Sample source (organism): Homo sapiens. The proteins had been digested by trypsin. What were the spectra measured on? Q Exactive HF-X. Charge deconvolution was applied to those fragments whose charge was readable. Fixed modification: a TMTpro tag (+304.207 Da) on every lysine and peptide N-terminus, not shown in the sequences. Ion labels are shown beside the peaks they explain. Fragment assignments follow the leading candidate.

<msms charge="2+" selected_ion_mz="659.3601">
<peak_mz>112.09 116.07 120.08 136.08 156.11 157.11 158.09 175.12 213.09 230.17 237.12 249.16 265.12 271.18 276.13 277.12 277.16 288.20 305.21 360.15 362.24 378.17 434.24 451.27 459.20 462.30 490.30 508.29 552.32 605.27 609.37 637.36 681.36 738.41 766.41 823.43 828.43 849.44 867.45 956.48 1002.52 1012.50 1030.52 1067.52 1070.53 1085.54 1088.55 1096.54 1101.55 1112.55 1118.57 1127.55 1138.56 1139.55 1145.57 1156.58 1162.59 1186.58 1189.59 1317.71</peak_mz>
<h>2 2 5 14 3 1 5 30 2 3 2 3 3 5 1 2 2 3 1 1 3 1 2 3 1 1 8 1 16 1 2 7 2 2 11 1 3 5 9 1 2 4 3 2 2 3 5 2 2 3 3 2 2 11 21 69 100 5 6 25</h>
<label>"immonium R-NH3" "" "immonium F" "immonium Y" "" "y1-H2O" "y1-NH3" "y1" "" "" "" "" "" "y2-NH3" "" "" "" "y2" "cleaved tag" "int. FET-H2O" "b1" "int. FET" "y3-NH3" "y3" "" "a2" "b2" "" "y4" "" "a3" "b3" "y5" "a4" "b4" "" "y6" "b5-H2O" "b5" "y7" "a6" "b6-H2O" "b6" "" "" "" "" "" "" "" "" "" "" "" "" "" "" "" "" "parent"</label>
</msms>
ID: GQFETYLR
ID confidence: high
Close rivals: n/a
Precursor mass error: +0.5 ppm
Cleavages seen: 7 of 7
From protein: Acid ceramidase (ASAH1, Q13510)
Neutral mass: 1316.706 Da